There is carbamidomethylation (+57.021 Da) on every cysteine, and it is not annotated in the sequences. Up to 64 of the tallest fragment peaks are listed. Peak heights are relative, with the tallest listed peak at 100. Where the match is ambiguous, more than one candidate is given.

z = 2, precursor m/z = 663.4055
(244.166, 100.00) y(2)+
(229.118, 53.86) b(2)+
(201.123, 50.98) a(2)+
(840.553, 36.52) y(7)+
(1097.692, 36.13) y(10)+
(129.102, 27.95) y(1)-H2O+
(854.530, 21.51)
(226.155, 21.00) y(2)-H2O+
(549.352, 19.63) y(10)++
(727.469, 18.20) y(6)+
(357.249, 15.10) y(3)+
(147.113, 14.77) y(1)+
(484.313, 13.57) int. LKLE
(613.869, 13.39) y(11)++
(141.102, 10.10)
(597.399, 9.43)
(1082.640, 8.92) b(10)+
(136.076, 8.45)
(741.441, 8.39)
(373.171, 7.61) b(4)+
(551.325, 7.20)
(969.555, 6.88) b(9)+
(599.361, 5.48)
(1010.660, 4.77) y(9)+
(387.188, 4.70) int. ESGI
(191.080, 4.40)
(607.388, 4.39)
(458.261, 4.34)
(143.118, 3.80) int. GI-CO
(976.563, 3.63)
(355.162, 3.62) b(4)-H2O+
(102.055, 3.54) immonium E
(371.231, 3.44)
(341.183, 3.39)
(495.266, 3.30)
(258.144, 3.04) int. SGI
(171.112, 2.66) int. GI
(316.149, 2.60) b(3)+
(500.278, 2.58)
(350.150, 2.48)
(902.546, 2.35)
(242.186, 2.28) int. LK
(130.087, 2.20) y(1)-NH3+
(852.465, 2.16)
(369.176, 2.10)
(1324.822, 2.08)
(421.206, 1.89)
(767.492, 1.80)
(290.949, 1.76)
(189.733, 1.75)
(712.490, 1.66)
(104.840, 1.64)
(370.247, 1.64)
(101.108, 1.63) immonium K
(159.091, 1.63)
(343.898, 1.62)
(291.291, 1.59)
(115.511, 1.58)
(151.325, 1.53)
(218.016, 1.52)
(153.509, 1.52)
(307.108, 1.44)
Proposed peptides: {"VESGILKLELPK": 0.99}
Chemical formula: C61H108N14O18; Calculated mass: 1324.7966 Da; Precursor error: -0.1 ppm; Share of listed intensity explained: 78%; Backbone bonds with an ion: 9 of 11; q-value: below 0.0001; Organism: Nitrososphaera viennensis; Order taken from the database: K7-E9

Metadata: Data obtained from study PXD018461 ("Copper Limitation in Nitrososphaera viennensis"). The sample analysed here came from Nitrososphaera viennensis EN76. Experimental condition: strain: EN76; material: cells; treatment: copper limitation (TETA chelator); time: 13 days; extract: TRIzol protein extract. The enzyme used for digestion was trypsin. Tandem mass spectra were obtained on Q Exactive Plus. Fragments with a clear isotope pattern were recalculated as singly charged ions.